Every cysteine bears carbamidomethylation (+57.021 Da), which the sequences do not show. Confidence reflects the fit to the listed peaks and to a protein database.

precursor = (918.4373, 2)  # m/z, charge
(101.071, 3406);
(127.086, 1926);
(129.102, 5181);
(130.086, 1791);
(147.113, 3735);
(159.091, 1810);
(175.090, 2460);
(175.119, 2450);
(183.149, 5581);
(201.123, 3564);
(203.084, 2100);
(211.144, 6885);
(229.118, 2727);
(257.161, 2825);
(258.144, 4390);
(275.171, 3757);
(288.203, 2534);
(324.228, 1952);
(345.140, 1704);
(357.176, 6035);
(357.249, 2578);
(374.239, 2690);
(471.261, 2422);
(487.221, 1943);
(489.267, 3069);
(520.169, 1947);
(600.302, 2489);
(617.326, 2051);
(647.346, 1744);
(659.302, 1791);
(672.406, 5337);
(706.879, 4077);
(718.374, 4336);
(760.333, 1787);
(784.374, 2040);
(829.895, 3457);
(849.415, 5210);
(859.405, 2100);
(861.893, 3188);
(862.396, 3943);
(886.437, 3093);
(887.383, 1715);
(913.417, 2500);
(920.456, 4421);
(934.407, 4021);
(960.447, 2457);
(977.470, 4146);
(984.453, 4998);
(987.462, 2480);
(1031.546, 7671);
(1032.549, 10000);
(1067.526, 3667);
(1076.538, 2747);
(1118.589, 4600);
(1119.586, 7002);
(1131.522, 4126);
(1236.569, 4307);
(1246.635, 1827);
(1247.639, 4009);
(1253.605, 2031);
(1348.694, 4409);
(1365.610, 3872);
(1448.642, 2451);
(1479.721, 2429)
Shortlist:
* LPLM[+15.9949]ECVQMTQDVQK | secure, 99%
Elemental formula: C76H130N20O26S3 | Precursor error: -1.5 ppm | Explained intensity: 48% | Bond coverage: 14 of 14 | Taxon: Homo sapiens | Order taken from the database: none
Peak annotations:
211.144,b2
183.149,a2
849.415,y7
129.102,y1-H2O
258.144,y2-NH3
718.374,y6
1236.569,y10
977.470,y8
862.396,y14 2+ isotope
1365.610,y11
275.171,y2
147.113,y1
829.895,y14-CH4SO 2+
101.071,imm(Q)
861.893,y14 2+
886.437,precursor-CH4SO 2+
489.267,y4
257.161,y2-H2O
1076.538,y9
374.239,y3
600.302,b5
987.462,b8
960.447,y8-NH3
1448.642,y12-CH4SO
471.261,b4
859.405,b7
617.326,y5
324.228,b3
487.221,internal PLM[+15.9949]E
130.086,y1-NH3
760.333,b6
345.140,internal TQD

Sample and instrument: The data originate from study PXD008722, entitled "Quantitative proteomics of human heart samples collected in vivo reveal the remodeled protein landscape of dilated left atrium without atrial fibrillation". The sample material stems from Homo sapiens. Recorded for this sample: material: right atrium biopsy; clinical group: mitral valve regurgitation; fraction: 12. The protease here was trypsin. Fragment spectra were generated by HCD and measured on Q Exactive.